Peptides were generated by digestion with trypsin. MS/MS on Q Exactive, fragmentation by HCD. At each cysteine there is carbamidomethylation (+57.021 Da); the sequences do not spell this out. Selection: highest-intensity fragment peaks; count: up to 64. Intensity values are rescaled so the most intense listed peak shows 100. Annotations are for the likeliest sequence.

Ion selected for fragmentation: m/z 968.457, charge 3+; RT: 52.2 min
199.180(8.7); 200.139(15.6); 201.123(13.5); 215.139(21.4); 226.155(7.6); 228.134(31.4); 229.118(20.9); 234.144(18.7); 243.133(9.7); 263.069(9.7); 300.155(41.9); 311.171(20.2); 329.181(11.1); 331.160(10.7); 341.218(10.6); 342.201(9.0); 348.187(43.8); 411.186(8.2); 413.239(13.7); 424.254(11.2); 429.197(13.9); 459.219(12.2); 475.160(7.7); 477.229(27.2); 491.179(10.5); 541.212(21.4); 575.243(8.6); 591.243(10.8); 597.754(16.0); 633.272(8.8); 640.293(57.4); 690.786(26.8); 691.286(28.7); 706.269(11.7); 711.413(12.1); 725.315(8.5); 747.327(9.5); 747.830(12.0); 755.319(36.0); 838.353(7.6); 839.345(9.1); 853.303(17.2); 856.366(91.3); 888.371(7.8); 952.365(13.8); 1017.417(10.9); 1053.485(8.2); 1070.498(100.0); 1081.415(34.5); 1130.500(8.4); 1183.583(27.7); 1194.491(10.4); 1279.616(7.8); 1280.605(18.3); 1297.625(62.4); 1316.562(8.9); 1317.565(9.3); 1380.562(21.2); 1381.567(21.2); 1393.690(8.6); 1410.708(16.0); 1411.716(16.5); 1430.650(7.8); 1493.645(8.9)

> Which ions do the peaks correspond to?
{"234.144": "y(2)", "348.187": "y(3)", "477.229": "y(4)", "640.293": "y(5)", "755.319": "y(6)", "856.366": "y(7)", "1070.498": "y(9)", "1183.583": "y(10)", "1297.625": "y(11)", "1410.708": "y(12)", "591.243": "b(5)", "706.269": "b(6)", "853.303": "b(7)", "952.365": "b(8)", "1081.415": "b(9)", "541.212": "b(9)(2+)", "1194.491": "b(10)", "597.754": "b(10)(2+)", "633.272": "b(11)(2+)", "1380.562": "b(12)", "690.786": "b(12)(2+)", "1493.645": "b(13)", "747.327": "b(13)(2+)", "331.160": "y(3)-17", "459.219": "y(4)-18", "838.353": "y(7)-18", "839.345": "y(7)-17", "1279.616": "y(11)-18", "1280.605": "y(11)-17", "1393.690": "y(12)-17", "888.371": "b(8)-64", "1017.417": "b(9)-64", "1130.500": "b(10)-64", "1316.562": "b(12)-64", "200.139": "internal IN-28", "201.123": "internal VE-28", "215.139": "internal LT", "228.134": "internal IN", "229.118": "internal VE", "243.133": "internal EI", "263.069": "internal DM[Oxidation]", "300.155": "internal IAD", "311.171": "internal NLT-18", "329.181": "internal NLT", "341.218": "internal LIN", "342.201": "internal VEI", "413.239": "internal VEIA", "429.197": "internal EIAD", "491.179": "internal EDM[Oxidation]V", "691.286": "b(12)(2+) M+1", "747.830": "b(13)(2+) M+1", "1317.565": "b(12)-64 M+1", "1381.567": "b(12) M+1", "1411.716": "y(12) M+1"}

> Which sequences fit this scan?
GM[Oxidation]KEEDM[Oxidation]VEIADLINLTITDYENSK
Conf.: very high

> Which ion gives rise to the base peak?
That's y(9) at m/z 1070.498, in other words the last 9 residues (TITDYENSK), charge 1+.